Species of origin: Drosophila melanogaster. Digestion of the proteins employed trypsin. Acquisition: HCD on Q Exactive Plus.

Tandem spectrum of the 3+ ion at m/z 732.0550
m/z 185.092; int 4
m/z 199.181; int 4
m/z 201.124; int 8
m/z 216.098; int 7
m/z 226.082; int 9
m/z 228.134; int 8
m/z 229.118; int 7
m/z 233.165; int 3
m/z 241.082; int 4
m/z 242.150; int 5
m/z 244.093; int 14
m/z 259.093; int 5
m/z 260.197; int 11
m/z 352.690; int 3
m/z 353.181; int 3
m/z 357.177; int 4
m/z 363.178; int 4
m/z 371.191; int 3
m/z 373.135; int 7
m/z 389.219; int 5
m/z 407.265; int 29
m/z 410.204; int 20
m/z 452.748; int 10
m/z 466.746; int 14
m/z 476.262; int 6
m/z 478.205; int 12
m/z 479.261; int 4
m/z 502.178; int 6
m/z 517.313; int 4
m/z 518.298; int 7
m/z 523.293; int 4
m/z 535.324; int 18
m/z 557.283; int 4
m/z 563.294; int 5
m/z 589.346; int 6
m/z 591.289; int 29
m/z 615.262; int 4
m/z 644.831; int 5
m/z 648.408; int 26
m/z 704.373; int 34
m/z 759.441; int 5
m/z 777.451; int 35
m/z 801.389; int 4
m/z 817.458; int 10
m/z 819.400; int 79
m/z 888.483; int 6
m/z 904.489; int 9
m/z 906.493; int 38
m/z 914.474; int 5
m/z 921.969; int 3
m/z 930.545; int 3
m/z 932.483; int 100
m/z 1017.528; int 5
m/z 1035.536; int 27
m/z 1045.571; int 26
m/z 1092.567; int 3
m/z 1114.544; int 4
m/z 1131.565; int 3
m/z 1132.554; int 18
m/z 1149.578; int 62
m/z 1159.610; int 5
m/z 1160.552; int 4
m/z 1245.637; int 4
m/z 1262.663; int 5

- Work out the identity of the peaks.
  {"932.483": "b_8", "819.400": "b_7", "1149.578": "y_9", "906.493": "y_7", "777.451": "y_6", "704.373": "b_6", "591.289": "b_5", "407.265": "y_3", "1035.536": "y_8", "648.408": "y_5", "1045.571": "b_9", "410.204": "b_7^2+", "535.324": "y_4", "1132.554": "y_9-NH3", "466.746": "b_8^2+", "244.093": "internal-NE", "478.205": "b_4", "260.197": "y_2", "904.489": "a_8", "226.082": "internal-NE-H2O", "228.134": "internal-IN", "201.124": "internal-ID-CO", "216.098": "internal-NE-CO", "229.118": "internal-ID", "518.298": "y_4-NH3", "373.135": "internal-NEE", "589.346": "internal-PQHII", "476.262": "internal-PQHI", "888.483": "y_7-H2O", "502.178": "internal-NEEE", "644.831": "b_11^2+", "1262.663": "y_10", "563.294": "a_5", "242.150": "internal-LQ", "1017.528": "y_8-H2O", "759.441": "y_6-H2O", "1159.610": "b_10", "389.219": "internal-LQF", "259.093": "internal-EE", "914.474": "b_8-H2O", "479.261": "internal-HIID", "801.389": "b_7-H2O", "357.177": "internal-INE", "523.293": "b_9^2+", "363.178": "internal-PQH", "241.082": "internal-EE-H2O", "517.313": "y_4-H2O", "185.092": "a_2", "1245.637": "y_10-NH3", "353.181": "internal-ELQ-H2O", "1131.565": "y_9-H2O", "371.191": "internal-ELQ", "352.690": "b_6^2+"}

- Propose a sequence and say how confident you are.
  DPQHIIDIINEEELQFLK, 0.90